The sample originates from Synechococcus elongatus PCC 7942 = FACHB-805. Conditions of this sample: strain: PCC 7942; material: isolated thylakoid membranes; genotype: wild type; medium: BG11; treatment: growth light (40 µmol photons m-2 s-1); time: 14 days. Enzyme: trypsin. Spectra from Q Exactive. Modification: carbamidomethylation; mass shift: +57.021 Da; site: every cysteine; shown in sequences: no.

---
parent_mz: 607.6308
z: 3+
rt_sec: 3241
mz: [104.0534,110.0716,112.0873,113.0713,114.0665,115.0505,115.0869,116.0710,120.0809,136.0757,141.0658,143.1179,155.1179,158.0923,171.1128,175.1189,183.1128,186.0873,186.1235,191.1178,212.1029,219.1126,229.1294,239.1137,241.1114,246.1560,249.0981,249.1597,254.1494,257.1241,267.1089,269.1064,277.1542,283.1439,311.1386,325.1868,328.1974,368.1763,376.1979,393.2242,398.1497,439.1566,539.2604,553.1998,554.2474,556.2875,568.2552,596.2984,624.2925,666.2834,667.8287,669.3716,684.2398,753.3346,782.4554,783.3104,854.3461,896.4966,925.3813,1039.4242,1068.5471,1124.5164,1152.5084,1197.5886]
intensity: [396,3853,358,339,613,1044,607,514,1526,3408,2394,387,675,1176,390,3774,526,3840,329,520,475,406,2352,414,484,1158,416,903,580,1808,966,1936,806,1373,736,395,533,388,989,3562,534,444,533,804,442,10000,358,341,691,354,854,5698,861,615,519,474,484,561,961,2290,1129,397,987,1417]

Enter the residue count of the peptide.
Number of residues: 17.

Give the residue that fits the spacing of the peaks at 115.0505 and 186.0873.
Between the peaks lies a gap of 71.0368, matching alanine (A), for which the residue mass is 71.0371.

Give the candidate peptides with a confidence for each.
GGAAVMHEGDNLLYFAR [99%]

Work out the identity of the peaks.
104.0534  Imm-M
110.0716  Imm-H
112.0873  Imm-R-NH3
115.0505  b2
120.0809  Imm-F
136.0757  Imm-Y
143.1179  internal AV-CO
158.0923  a3
171.1128  internal AV
175.1189  y1
186.0873  b3
191.1178  internal FA-CO
219.1126  internal FA
229.1294  y2-NH3
239.1137  b4-H2O
241.1114  internal MH-CO
246.1560  y2
249.0981  internal HE-H2O
249.1597  internal LY-CO
257.1241  b4
267.1089  internal HE
269.1064  internal MH
277.1542  internal LY
283.1439  internal YF-CO
311.1386  internal YF
368.1763  internal VMH
376.1979  y3-NH3
393.2242  y3
398.1497  internal MHE
439.1566  internal HEGD
539.2604  y4-NH3
556.2875  y4
596.2984  a7
624.2925  b7
667.8287  y11(2+)
669.3716  y5
753.3346  b8
782.4554  y6
896.4966  y7
925.3813  b10
1039.4242  b11
1068.5471  y9
1124.5164  a12
1152.5084  b12
1197.5886  y10

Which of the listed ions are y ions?
y1, y2, y3, y4, y5, y6, y7, y9, y10 and y11.